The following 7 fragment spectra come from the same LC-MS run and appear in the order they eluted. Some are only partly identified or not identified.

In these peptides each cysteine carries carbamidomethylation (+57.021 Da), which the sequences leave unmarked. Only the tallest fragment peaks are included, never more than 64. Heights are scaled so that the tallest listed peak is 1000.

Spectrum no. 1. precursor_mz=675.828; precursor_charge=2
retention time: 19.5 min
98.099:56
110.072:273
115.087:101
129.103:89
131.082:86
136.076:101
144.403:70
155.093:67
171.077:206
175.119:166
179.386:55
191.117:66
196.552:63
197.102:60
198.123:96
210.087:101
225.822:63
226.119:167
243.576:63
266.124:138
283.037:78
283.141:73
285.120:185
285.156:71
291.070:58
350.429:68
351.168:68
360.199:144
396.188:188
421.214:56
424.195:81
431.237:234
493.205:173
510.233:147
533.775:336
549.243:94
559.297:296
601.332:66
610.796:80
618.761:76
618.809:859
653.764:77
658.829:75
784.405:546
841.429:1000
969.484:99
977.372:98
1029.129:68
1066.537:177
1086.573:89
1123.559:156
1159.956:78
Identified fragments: 175.12 y1 | 360.20 y3 | 431.24 y4 | 559.30 y6 | 784.41 y8 | 841.43 y9 | 421.21 y9^2+ | 969.48 y10 | 1066.54 y11 | 533.78 y11^2+ | 1123.56 y12 | 618.81 y13^2+ | 285.12 b4 | 510.23 b6 | 210.09 b3-H2O | 493.21 b6-NH3 | 549.24 b7-H2O | 171.08 int GP[+15.9949] | 198.12 int PQ-CO | 226.12 int PQ | 283.14 int GPQ | 396.19 int P[+15.9949]GPQ
Best match: GGP[+15.9949]GPQGPQGAAGQR - 90%
PTMs: oxidation on P3; Calculated mass: 1349.6436 Da

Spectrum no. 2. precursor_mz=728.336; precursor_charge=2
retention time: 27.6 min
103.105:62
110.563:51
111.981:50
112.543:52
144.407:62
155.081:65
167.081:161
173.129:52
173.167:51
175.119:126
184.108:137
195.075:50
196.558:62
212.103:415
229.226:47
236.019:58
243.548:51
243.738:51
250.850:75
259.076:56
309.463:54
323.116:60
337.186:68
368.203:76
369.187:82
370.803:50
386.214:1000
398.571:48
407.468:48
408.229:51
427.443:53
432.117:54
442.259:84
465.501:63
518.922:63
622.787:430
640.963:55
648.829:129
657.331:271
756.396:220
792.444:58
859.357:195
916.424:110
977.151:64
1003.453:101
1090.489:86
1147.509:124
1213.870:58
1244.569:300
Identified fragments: 175.12 y1 | 386.21 y3 | 657.33 y6 | 756.40 y7 | 916.42 y8 | 1003.45 y9 | 1090.49 y10 | 1147.51 y11 | 1244.57 y12 | 622.79 y12^2+ | 212.10 b2 | 368.20 y3-H2O | 369.19 y3-NH3 | 195.08 b2-NH3 | 184.11 a2 | 155.08 int PG
Best match: PNPGSSCVGVDPNR - 99%
PTMs: only the fixed ones; Calculated mass: 1454.6572 Da

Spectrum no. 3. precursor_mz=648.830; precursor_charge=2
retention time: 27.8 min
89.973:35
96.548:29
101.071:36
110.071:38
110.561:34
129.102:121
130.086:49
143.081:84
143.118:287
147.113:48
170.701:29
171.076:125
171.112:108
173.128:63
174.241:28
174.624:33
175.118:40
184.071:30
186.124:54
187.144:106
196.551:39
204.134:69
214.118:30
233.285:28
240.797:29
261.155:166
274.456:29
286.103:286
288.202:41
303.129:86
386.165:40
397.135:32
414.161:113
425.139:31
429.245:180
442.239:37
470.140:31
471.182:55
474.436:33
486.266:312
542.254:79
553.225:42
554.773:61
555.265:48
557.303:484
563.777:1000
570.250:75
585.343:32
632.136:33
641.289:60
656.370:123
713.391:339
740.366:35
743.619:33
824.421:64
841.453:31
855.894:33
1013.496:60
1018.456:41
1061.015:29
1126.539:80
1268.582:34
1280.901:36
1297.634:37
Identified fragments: 147.11 y1 | 204.13 y2 | 261.16 y3 | 429.25 y5 | 486.27 y6 | 557.30 y7 | 656.37 y8 | 713.39 y9 | 841.45 y10 | 1013.50 y12 | 1126.54 y13 | 563.78 y13^2+ | 171.11 b2 | 641.29 b7 | 129.10 y1-H2O | 130.09 y1-NH3 | 186.12 y2-H2O | 824.42 y10-NH3 | 554.77 y13-H2O^2+ | 555.27 y13-NH3^2+ | 143.12 a2 | 143.08 int P[+15.9949]G-CO | 171.08 int P[+15.9949]G | 286.10 int P[+15.9949]GD | 414.16 int P[+15.9949]GDQ | 471.18 int P[+15.9949]GDQG | 570.25 int P[+15.9949]GDQGV | 101.07 immonium Q
Best match: GIP[+15.9949]GDQGVAGPAGGK - 90%
PTMs: oxidation on P3; Calculated mass: 1295.6470 Da

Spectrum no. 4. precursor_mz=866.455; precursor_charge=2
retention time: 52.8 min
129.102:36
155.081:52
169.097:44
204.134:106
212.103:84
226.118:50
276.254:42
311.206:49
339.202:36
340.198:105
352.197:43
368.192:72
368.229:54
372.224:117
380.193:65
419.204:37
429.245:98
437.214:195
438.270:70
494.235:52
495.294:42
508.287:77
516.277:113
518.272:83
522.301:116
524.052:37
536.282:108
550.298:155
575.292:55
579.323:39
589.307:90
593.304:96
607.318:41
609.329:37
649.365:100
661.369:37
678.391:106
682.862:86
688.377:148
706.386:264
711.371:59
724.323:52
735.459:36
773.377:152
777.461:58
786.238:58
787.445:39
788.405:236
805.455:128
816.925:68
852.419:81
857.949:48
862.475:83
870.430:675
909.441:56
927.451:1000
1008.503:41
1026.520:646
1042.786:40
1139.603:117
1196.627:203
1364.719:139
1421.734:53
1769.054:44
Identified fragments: 204.13 y2 | 372.22 y4 | 429.25 y5 | 516.28 y6 | 773.38 y9 | 870.43 y10 | 927.45 y11 | 1026.52 y12 | 1139.60 y13 | 1196.63 y14 | 1364.72 y16 | 682.86 y16^2+ | 1421.73 y17 | 711.37 y17^2+ | 788.41 y19^2+ | 816.93 y20^2+ | 368.19 b5 | 536.28 b7 | 593.30 b8 | 706.39 b9 | 805.46 b10 | 862.48 b11 | 852.42 y10-H2O | 909.44 y11-H2O | 1008.50 y12-H2O | 518.27 b7-H2O | 575.29 b8-H2O | 688.38 b9-H2O | 787.45 b10-H2O | 129.10 a2 | 340.20 a5 | 508.29 a7 | 678.39 a9 | 777.46 a10 | 155.08 int GP | 169.10 int PA | 212.10 int GPG | 226.12 int GPA | 339.20 int PAGI | 380.19 int PGGPA | 437.21 int PGGPAG | 438.27 int PAGIV | 495.29 int PAGIVG
Best match: VGPGGPAGIVGPP[+15.9949]GSSGPAGK - 70%

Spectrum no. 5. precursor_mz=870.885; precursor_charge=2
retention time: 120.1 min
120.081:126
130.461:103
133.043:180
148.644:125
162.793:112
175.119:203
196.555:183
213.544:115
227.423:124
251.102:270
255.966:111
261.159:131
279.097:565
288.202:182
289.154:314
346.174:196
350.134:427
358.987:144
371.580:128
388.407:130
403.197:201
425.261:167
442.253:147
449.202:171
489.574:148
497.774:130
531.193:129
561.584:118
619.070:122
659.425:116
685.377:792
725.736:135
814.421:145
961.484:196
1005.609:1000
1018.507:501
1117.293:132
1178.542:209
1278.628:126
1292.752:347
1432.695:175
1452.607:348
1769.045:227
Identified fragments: 175.12 y1 | 288.20 y2 | 425.26 y3 | 685.38 y5 | 814.42 y6 | 961.48 y7 | 1018.51 y8 | 1178.54 y9 | 1452.61 y12 | 289.15 b2 | 346.17 b3 | 403.20 b4 | 261.16 a2 | 120.08 immonium F | 133.04 immonium C(cam)
Best match: [+27.9949]-FIGGCCGFEPYHIR - 85%
PTMs: formylation on the N-terminus; Calculated mass: 1739.7548 Da

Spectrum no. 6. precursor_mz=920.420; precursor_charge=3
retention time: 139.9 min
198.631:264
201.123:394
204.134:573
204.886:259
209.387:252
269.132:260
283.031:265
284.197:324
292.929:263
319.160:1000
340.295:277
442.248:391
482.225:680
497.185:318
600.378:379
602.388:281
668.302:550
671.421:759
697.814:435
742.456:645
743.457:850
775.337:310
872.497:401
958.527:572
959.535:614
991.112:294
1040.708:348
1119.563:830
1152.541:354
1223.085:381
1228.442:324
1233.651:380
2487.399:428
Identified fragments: 204.13 y2 | 319.16 y3 | 482.23 y4 | 668.30 y5 | 697.81 y12^2+ | 201.12 b2
Best match: LSYITLDTDDIDPEGNETVWYN[+0.9840]GK - 90%
PTMs: deamidation on N22; Calculated mass: 2758.2498 Da

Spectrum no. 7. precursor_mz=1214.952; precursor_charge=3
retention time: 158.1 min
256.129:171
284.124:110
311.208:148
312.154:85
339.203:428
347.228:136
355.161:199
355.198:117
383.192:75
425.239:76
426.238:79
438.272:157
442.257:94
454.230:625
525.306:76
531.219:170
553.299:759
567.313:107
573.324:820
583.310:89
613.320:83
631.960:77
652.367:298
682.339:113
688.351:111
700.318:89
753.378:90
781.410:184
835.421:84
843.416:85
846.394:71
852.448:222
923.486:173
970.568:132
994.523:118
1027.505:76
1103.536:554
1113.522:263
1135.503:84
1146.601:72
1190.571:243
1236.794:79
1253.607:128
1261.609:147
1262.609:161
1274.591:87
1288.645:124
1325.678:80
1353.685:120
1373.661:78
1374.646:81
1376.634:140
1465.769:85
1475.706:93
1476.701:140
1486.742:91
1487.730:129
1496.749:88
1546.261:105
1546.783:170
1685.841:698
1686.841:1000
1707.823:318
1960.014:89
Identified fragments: 347.23 y3 | 573.32 y5 | 688.35 y6 | 835.42 y7 | 1103.54 y10 | 1190.57 y11 | 1261.61 y12 | 1376.63 y13 | 1475.71 y14 | 1685.84 y16 | 843.42 y16^2+ | 312.15 b3 | 383.19 b4 | 454.23 b5 | 553.30 b6 | 652.37 b7 | 781.41 b8 | 852.45 b9 | 923.49 b10 | 994.52 b11 | 1274.59 b13 | 1373.66 b14 | 1486.74 b15 | 1487.73 y29-NH3^2+ | 355.20 a4 | 426.24 a5 | 525.31 a6 | 256.13 int ASP | 284.12 int DPA | 339.20 int PAAV | 355.16 int DPAA | 425.24 int PLVD | 438.27 int PAAVV | 531.22 int PGNFD | 567.31 int PAAVVE | 583.31 int PLVDAS | 1262.61 y12 isotope | 1476.70 y14 isotope | 1686.84 y16 isotope
Best match: VDPAAVVEAAAEEVLVTATVPLVDASPGNFDPEVTK, carrying a sodium ion in place of a proton (+21.982 Da) at an undetermined site - 90%

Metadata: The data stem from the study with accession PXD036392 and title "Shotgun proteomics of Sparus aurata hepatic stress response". The biological material was derived from Sparus aurata. The sample: material: liver; trial: net handling; time: 45 days. The protease used was trypsin. Note that the instrument was Q Exactive.